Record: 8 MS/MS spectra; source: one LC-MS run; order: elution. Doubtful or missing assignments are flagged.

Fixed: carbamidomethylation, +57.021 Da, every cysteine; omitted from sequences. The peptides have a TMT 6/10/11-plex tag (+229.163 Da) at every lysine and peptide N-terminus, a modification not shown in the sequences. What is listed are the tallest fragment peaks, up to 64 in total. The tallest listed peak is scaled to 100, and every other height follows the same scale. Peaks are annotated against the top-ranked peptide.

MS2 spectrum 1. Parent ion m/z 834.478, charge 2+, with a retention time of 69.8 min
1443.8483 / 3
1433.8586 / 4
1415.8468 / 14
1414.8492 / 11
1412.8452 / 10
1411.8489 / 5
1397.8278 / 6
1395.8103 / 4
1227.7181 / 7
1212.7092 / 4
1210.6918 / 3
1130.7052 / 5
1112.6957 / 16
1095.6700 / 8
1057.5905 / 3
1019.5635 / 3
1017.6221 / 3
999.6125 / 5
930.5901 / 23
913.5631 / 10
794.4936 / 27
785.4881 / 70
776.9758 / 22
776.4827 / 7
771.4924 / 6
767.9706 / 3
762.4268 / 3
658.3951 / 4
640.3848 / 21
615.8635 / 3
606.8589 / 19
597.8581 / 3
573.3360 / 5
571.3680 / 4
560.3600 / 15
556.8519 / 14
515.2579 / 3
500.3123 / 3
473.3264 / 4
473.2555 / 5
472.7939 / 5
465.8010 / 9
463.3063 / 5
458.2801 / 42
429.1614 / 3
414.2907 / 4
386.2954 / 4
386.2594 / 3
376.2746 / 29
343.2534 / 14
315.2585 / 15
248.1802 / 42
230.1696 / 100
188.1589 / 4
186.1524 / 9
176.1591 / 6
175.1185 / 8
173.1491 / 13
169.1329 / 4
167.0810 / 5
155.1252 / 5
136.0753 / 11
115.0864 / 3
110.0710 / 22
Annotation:
* 230.1696 = cleaved tag
* 785.4881 = prec-H3PO4^2+
* 458.2801 = b2
* 376.2746 = y1
* 930.5901 = y6
* 640.3848 = b4-H3PO4
* 1112.6957 = y8-H3PO4
* 315.2585 = a1
* 343.2534 = b1
* 556.8519 = y8-H3PO4^2+
* 913.5631 = y6-NH3
* 465.8010 = y6^2+
* 1227.7181 = y9-H3PO4
* 999.6125 = y7-H3PO4
* 571.3680 = b3
* 500.3123 = y7-H3PO4^2+
* 597.8581 = b9-H3PO4^2+
Potential peptides:
1) IDIS(ph)PSTLRK (confidence 0.99)
Explained intensity: 51%
Order not fixed by the main ion series: P5-R9

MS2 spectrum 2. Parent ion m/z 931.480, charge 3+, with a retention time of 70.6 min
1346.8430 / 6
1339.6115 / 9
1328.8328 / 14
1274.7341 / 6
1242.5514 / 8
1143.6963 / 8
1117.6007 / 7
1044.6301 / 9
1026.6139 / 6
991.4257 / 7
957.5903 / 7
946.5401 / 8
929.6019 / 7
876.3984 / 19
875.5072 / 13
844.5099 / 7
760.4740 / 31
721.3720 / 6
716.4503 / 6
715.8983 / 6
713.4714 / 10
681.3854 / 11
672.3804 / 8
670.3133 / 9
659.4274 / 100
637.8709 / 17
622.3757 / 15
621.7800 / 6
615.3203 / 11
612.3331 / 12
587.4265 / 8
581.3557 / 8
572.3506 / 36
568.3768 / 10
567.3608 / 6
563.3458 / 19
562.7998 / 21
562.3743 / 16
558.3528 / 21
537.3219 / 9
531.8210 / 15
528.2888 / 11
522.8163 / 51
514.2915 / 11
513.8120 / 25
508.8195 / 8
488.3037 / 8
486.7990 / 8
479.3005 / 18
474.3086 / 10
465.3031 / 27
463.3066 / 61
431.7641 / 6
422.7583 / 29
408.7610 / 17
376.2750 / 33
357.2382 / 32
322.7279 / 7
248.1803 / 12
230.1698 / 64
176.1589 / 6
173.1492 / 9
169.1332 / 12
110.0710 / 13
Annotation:
* 659.4274 = y4
* 230.1698 = cleaved tag
* 463.3066 = y2
* 522.8163 = b6-H3PO4^2+
* 572.3506 = b7-H3PO4^2+
* 376.2750 = y1
* 357.2382 = b3-H3PO4^2+
* 760.4740 = y5
* 422.7583 = b4-H3PO4^2+
* 562.7998 = b6-H2O^2+
* 479.3005 = b5-H3PO4^2+
* 637.8709 = b8-H3PO4^2+
* 562.3743 = y3
* 875.5072 = y6
* 612.3331 = b7-H2O^2+
* 528.2888 = b5^2+
* 681.3854 = b9-H3PO4^2+
* 713.4714 = b3-H3PO4
* 1044.6301 = b6-H3PO4
* 946.5401 = y7
* 1143.6963 = b7-H3PO4
* 587.4265 = b1
* 1117.6007 = y9
* 844.5099 = b4-H3PO4
* 957.5903 = b5-H3PO4
* 322.7279 = b2^2+
* 1274.7341 = b8-H3PO4
* 721.3720 = b9-H2O^2+
Potential peptides:
1) KGS(ph)MISVMSSEGNADTPVSK (confidence 0.99)
Explained intensity: 62%
Order not fixed by the main ion series: S3-I5, S6-E11, G12-N13

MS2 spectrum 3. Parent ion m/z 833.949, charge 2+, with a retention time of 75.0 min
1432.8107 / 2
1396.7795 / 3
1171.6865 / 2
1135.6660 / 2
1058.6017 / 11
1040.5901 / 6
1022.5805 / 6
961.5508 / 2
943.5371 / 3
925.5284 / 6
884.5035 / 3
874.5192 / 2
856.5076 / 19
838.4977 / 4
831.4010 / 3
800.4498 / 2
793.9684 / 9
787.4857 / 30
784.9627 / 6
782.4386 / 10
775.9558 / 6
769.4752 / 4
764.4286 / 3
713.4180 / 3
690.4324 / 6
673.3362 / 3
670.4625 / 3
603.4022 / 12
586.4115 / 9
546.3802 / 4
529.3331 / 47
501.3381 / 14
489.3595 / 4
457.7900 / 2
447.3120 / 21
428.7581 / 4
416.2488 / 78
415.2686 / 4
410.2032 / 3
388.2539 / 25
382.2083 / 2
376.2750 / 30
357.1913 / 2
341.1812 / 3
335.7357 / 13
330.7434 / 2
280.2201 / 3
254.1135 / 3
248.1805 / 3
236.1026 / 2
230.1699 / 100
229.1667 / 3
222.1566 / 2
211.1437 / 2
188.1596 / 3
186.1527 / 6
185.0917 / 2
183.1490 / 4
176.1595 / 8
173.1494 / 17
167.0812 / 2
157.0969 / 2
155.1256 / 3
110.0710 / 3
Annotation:
* 230.1699 = cleaved tag
* 416.2488 = b1
* 529.3331 = b2
* 376.2750 = y1
* 787.4857 = y6
* 388.2539 = a1
* 447.3120 = y2
* 856.5076 = y7-H3PO4
* 501.3381 = a2
* 603.4022 = y4
* 782.4386 = b5-H3PO4
* 690.4324 = y5
* 784.9627 = prec-H3PO4^2+
* 1040.5901 = y9-H3PO4
* 183.1490 = int(LP-CO)
* 546.3802 = y3
* 428.7581 = y7-H3PO4^2+
* 769.4752 = y6-H2O
* 943.5371 = y8-H3PO4
* 341.1812 = int(PSGV)
* 713.4180 = b4
* 157.0969 = int(GV)
* 167.0812 = int(PS-H2O)
* 185.0917 = int(PS)
* 211.1437 = int(LP)
Potential peptides:
1) WLPSS(ph)PSGVAK (confidence 0.98)
Explained intensity: 72%
Order not fixed by the main ion series: P3-S4

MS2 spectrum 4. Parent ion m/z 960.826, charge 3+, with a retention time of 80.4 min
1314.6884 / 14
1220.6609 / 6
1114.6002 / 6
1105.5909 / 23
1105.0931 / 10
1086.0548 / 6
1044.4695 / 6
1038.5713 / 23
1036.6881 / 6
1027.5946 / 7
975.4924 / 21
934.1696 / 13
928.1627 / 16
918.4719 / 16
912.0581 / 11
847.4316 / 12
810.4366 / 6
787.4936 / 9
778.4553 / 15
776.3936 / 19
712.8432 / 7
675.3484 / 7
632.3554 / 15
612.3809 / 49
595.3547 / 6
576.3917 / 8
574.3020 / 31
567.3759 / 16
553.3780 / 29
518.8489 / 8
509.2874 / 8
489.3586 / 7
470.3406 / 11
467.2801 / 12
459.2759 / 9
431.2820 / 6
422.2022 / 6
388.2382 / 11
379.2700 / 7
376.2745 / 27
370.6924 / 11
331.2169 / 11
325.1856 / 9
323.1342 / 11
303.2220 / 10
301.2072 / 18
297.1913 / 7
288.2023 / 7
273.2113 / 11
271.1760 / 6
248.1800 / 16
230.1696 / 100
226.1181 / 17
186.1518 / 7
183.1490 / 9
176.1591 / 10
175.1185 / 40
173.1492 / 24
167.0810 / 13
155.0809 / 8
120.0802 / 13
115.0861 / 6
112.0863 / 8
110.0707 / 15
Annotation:
* 230.1696 = cleaved tag
* 612.3809 = y6
* 175.1185 = y1
* 574.3020 = b4
* 1105.5909 = y21-H3PO4^2+ iso1
* 1038.5713 = y10-H3PO4
* 975.4924 = b9
* 776.3936 = b6
* 226.1181 = int(AGP)
* 918.4719 = b8
* 928.1627 = prec-H3PO4^3+
* 778.4553 = y8-H3PO4
* 1314.6884 = b12-H2O
* 120.0802 = immonium F
* 847.4316 = b7
* 331.2169 = b1
* 388.2382 = b2
* 1105.0931 = y21-H3PO4^2+
* 303.2220 = a1
* 459.2759 = b3
* 325.1856 = int(PGAV)
* 112.0863 = immonium R-NH3
* 675.3484 = b5
* 288.2023 = y2
* 1086.0548 = b19-H3PO4^2+
* 431.2820 = a3
* 271.1760 = y2-NH3
* 595.3547 = y6-NH3
Potential peptides:
1) TGADTTAAGPLFQQRPYPS(ph)PGAVLR (confidence 0.99)
Explained intensity: 57%
Order not fixed by the main ion series: P10-S19, P20-V23

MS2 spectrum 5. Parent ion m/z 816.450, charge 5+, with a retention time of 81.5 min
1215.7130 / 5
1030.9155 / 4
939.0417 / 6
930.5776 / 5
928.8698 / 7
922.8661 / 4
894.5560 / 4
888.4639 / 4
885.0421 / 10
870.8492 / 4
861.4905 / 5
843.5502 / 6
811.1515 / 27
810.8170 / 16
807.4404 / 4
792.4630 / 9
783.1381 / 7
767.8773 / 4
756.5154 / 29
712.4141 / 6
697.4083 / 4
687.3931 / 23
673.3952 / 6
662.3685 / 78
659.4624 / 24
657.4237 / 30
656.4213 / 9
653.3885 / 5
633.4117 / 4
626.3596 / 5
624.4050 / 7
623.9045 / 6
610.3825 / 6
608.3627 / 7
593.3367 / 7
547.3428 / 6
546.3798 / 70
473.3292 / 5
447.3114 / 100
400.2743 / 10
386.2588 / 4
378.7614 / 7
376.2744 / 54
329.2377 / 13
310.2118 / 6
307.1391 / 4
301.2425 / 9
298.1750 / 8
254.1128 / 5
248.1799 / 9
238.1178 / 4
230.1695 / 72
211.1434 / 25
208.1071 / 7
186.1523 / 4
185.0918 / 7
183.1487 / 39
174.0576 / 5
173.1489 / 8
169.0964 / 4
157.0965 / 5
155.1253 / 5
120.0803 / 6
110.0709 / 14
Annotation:
* 447.3114 = y2
* 662.3685 = b4
* 230.1695 = cleaved tag
* 546.3798 = y3
* 376.2744 = y1
* 183.1487 = int(PL-CO)
* 756.5154 = y5
* 211.1434 = int(PL)
* 659.4624 = y4
* 687.3931 = b8^2+
* 110.0709 = immonium H
* 329.2377 = b1
* 400.2743 = b2
* 792.4630 = b10^2+
* 301.2425 = a1
* 298.1750 = int(SPL)
* 783.1381 = b15^3+
* 378.7614 = y5^2+
* 593.3367 = b12^3+
* 185.0918 = int(SP)
* 547.3428 = b3
* 843.5502 = y6
* 310.2118 = int(PLV)
* 712.4141 = int(PEQK)
* 120.0803 = immonium F
* 939.0417 = b13^2+
* 626.3596 = b13^3+
* 930.5776 = y7
* 1215.7130 = b16-H3PO4^2+
* 157.0965 = int(GV)
* 888.4639 = b6
* 169.0964 = int(PA)
Potential peptides:
1) VAFDPEQKPLHGVLKT(ph)PTSS(ph)PASSPLVAK (confidence 0.50)
2) VAFDPEQKPLHGVLKTPTS(ph)S(ph)PASSPLVAK (confidence 0.15)
3) VAFDPEQKPLHGVLKT(ph)PTS(ph)SPASSPLVAK (confidence 0.15)
4) VAFDPEQKPLHGVLKT(ph)PT(ph)SSPASSPLVAK (confidence 0.05)

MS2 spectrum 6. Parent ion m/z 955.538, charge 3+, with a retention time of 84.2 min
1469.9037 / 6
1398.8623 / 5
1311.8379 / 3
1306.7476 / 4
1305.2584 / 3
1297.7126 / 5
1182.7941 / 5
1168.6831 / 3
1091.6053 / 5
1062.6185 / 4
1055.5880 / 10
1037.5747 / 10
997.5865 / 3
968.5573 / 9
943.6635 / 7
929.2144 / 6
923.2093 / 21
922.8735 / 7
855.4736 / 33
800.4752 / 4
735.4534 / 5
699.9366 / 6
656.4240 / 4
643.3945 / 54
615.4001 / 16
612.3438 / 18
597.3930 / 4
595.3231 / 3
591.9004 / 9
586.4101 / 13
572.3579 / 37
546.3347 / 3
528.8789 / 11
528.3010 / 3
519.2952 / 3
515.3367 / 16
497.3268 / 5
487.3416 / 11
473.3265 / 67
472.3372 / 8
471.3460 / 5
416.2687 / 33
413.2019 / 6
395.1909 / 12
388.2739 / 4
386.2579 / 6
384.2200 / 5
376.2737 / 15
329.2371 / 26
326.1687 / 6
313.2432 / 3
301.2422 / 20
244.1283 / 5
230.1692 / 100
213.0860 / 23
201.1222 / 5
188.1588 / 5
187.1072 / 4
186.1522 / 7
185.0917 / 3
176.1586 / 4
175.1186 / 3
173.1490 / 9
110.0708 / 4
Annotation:
* 230.1692 = cleaved tag
* 473.3265 = y2
* 643.3945 = b5
* 572.3579 = b4
* 416.2687 = b2
* 855.4736 = b7
* 329.2371 = b1
* 213.0860 = int(PD)
* 923.2093 = prec-H3PO4^3+ iso1
* 301.2422 = a1
* 615.4001 = a5
* 515.3367 = b3
* 376.2737 = y1
* 586.4101 = y3
* 487.3416 = a3
* 528.8789 = y5^2+
* 1037.5747 = b9-H2O
* 1055.5880 = b9
* 591.9004 = y7-H3PO4^2+
* 968.5573 = b8
* 472.3372 = y4^2+
* 922.8735 = prec-H3PO4^3+
* 943.6635 = y4
* 326.1687 = int(PDL)
* 413.2019 = int(PDLS)
* 699.9366 = y9-H3PO4^2+
* 1469.9037 = y10-H3PO4
* 1297.7126 = b11
* 1398.8623 = y9-H3PO4
* 201.1222 = int(LS)
* 1182.7941 = y7-H3PO4
* 244.1283 = int(SVG)
* 471.3460 = int(IK)
* 497.3268 = b3-H2O
* 735.4534 = y10-H3PO4^2+
* 1062.6185 = y16-H3PO4^2+
* 388.2739 = a2
* 187.1072 = int(SV)
* 656.4240 = y8-H3PO4^2+
* 185.0917 = int(PD-CO)
* 1311.8379 = y8-H3PO4
Potential peptides:
1) VSVGAPDLSLEASEGS(ph)IKLPK (confidence 0.98)
Explained intensity: 84%
Order not fixed by the main ion series: P6-D7, L10-E11, A12-S16

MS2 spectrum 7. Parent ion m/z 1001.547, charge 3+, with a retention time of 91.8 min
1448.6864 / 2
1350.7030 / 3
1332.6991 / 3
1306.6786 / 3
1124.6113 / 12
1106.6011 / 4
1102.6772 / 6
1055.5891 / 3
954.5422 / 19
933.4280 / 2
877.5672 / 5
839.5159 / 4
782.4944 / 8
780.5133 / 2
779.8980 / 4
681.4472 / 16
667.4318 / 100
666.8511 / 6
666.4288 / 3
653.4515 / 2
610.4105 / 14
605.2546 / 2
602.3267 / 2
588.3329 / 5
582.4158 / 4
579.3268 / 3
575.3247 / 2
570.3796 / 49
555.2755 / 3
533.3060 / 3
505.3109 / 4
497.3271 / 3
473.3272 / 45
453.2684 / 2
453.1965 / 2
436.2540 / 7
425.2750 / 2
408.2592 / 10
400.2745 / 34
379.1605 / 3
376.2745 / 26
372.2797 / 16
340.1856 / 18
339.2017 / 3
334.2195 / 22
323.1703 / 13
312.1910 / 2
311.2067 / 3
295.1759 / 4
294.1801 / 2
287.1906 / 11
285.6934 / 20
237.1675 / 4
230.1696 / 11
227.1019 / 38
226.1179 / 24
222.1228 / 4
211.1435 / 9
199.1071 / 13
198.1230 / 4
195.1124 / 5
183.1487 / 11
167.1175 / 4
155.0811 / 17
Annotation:
* 667.4318 = y4
* 570.3796 = y3
* 473.3272 = y2
* 227.1019 = int(PE)
* 400.2745 = b2
* 376.2745 = y1
* 226.1179 = int(PGA)
* 334.2195 = y4^2+
* 285.6934 = y3^2+
* 954.5422 = b8
* 340.1856 = int(PEL)
* 155.0811 = int(PG)
* 372.2797 = a2
* 681.4472 = b5
* 610.4105 = b4
* 323.1703 = int(PGAP)
* 199.1071 = int(PE-CO)
* 1124.6113 = b10-H3PO4
* 287.1906 = b1
* 230.1696 = cleaved tag
* 183.1487 = int(IP-CO)
* 211.1435 = int(IP)
* 782.4944 = b6
* 436.2540 = int(PGAPL)
* 1102.6772 = y9
* 195.1124 = int(PP)
* 877.5672 = y6
* 167.1175 = int(PP-CO)
* 582.4158 = a4
* 237.1675 = y2^2+
* 839.5159 = b7
* 1350.7030 = b12-H3PO4
* 533.3060 = int(PGAPLP)
* 339.2017 = int(LPGA)
* 1055.5891 = b9
* 497.3271 = b3
* 555.2755 = int(PLATGD)
* 780.5133 = y5
* 453.2684 = int(PELL)
* 1448.6864 = b12
* 453.1965 = int(PEPE)
* 653.4515 = a5
Potential peptides:
1) GIPLATGDTS(ph)PEPELLPGAPLPPPK (confidence 0.98)
Explained intensity: 89%
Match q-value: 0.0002
Order not fixed by the main ion series: S10-E12, P13-L16, P17-A19

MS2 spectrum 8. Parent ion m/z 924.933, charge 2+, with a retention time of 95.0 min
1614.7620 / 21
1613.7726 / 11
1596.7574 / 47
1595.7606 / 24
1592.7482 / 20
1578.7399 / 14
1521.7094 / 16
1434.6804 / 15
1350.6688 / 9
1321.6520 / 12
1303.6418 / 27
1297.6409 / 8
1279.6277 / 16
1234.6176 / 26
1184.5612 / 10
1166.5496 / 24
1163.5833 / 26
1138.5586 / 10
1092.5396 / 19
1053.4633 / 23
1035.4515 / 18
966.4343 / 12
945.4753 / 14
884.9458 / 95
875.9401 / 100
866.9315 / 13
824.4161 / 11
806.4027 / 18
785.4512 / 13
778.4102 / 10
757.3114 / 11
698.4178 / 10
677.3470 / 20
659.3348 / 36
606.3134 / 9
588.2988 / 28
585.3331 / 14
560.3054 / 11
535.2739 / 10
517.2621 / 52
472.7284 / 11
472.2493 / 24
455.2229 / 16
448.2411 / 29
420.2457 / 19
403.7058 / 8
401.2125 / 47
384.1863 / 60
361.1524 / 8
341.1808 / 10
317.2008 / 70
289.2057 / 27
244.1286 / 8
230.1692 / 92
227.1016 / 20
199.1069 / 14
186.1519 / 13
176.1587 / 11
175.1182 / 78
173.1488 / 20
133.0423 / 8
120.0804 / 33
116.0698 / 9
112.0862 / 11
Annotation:
* 875.9401 = prec-H3PO4^2+
* 230.1692 = cleaved tag
* 175.1182 = y1
* 317.2008 = b1
* 384.1863 = y3-NH3
* 517.2621 = b3-H3PO4
* 401.2125 = y3
* 659.3348 = b5-H3PO4
* 120.0804 = immonium F
* 448.2411 = b2
* 588.2988 = b4-H3PO4
* 289.2057 = a1
* 1303.6418 = y12-H3PO4
* 1234.6176 = y11
* 1163.5833 = y10
* 472.2493 = y4
* 1166.5496 = b9-H3PO4
* 1053.4633 = b8-H3PO4
* 227.1016 = int(PE)
* 1092.5396 = y9
* 420.2457 = a2
* 806.4027 = b6-H3PO4
* 455.2229 = y4-NH3
* 1279.6277 = b10-H3PO4
* 1434.6804 = y13-H3PO4
* 945.4753 = y8
* 585.3331 = y5
* 199.1069 = int(PE-CO)
* 785.4512 = y7
* 966.4343 = b7-H3PO4
* 757.3114 = b5
* 112.0862 = immonium R-NH3
* 698.4178 = y6
* 1350.6688 = b11-H3PO4
* 133.0423 = immonium C(cam)
* 361.1524 = int(CSL)
Potential peptides:
1) SMS(ph)AAFCSLLAPER (confidence 0.99)
Explained intensity: 69%
Order not fixed by the main ion series: P12-E13

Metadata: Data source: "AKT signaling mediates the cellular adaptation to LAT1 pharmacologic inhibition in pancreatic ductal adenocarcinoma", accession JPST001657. In terms of species, the sample is from Homo sapiens. Cleaved with trypsin. Run on Q Exactive.